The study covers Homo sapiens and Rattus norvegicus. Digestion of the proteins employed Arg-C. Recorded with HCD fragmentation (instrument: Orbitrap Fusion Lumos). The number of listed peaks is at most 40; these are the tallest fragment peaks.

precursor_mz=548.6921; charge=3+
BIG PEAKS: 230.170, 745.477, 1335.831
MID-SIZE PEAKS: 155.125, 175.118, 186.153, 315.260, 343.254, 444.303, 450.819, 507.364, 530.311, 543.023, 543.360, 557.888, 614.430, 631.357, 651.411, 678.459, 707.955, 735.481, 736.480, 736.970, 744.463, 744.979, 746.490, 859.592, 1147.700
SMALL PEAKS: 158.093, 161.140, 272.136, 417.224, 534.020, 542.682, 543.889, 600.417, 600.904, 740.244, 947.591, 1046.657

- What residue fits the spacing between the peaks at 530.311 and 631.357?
  Subtraction gives 101.046, which matches the residue mass of threonine (T) (101.048).

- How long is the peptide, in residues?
  Residue count: 10.

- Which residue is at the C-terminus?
  Arginine (R).

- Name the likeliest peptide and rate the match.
  * [TMT6plex]-ITVK[TMT6plex]LTIQNR | almost certain

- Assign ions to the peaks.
  y1-NH3 (158.093), y1 (175.118), whole tag (230.170), y2-NH3 (272.136), a1 (315.260), b1 (343.254), y3 (417.224), b2 (444.303), b4 2+ (450.819), b5 2+ (507.364), y4 (530.311), precursor-H2O 3+ (542.682), precursor-NH3 3+ (543.023), precursor-NH3 3+ isotope (543.360), b6 2+ (557.888), b7 2+ (614.430), y5 (631.357), y9 2+ (651.411), b8 2+ (678.459), b9 2+ (735.481)

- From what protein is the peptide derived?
  Large ribosomal subunit protein uL11 (RPL12, P30050, Homo sapiens), residues 58 to 67 (not unique: other genes encoding it, 4).

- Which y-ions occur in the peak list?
  y1, y3, y4, y5 and y9.

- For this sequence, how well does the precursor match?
  Referenced to the computed m/z of 548.6906, the error is +2.7 ppm.